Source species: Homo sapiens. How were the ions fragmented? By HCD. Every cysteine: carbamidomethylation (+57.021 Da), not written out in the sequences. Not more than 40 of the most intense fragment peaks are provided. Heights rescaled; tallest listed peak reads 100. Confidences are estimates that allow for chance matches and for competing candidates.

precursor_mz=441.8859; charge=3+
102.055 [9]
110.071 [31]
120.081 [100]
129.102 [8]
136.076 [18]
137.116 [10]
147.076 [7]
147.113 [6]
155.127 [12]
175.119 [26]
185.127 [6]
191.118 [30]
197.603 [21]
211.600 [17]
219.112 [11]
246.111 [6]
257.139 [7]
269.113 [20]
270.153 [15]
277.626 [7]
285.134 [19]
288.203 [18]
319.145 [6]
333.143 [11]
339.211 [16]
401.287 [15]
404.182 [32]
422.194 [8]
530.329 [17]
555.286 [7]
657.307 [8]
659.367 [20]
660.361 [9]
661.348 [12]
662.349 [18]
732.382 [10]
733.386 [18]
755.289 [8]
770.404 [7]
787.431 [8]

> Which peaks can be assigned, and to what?
175.119 -> y1 | 288.203 -> y2 | 401.287 -> y3 | 530.329 -> y4 | 659.367 -> y5 | 787.431 -> y6 | 285.134 -> b2 | 422.194 -> b3 | 211.600 -> b3²⁺ | 269.113 -> b4²⁺ | 333.143 -> b5²⁺ | 770.404 -> y6-NH3 | 404.182 -> b3-H2O | 257.139 -> a2 | 102.055 -> E immonium | 110.071 -> H immonium | 120.081 -> F immonium

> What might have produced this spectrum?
{"HFHN[Deamidated]QEELLR": "98%"}

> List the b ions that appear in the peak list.
b2, b3, b4 and b5.

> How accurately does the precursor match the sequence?
Referenced to the computed m/z of 441.8862, the error is -0.7 ppm.

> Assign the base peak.
m/z 120.081 is identified as F immonium, representing the immonium ion of phenylalanine.

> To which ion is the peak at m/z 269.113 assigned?
Peak at m/z 269.113, assigned b4²⁺: the first 4 residues (HFHN), charge 2+.